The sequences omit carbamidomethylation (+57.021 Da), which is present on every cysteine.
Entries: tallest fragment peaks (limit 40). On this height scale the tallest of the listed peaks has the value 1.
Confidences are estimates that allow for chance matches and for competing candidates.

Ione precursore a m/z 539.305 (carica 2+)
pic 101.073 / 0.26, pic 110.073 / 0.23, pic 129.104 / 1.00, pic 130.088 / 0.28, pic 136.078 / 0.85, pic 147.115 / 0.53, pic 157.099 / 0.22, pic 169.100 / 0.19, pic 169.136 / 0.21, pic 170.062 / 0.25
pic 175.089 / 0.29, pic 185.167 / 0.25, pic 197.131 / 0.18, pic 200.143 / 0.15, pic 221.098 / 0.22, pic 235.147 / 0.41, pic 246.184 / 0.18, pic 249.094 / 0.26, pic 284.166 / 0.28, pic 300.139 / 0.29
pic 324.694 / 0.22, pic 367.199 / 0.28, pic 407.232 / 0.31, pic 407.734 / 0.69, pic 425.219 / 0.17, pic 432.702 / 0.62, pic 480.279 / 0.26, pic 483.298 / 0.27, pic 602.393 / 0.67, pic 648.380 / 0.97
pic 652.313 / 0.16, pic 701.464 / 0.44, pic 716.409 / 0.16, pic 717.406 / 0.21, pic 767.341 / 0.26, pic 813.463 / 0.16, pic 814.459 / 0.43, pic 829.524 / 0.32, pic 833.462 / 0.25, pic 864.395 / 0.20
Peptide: M[Oxidation]TQVTAALVK
Est. probability: 0.90
Could also be: n/a
Theoretical neutral mass: 1076.5900 Da | Bond coverage: 5 of 9
Peak identities: 101.073 is imm. Q, 129.104 is y1-H2O, 130.088 is y1-NH3, 147.115 is y1, 221.098 is a2, 246.184 is y2, 249.094 is b2, 602.393 is y6, 701.464 is y7, 829.524 is y8

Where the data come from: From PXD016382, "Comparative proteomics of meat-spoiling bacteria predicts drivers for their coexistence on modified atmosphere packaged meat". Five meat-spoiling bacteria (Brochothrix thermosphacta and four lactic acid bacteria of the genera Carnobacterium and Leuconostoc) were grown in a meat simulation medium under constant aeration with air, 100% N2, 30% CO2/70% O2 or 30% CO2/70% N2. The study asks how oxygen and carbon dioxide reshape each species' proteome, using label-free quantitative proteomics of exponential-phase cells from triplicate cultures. Cleaved with trypsin. The fragmentation method was HCD, and the measurements were made on Q Exactive HF-X.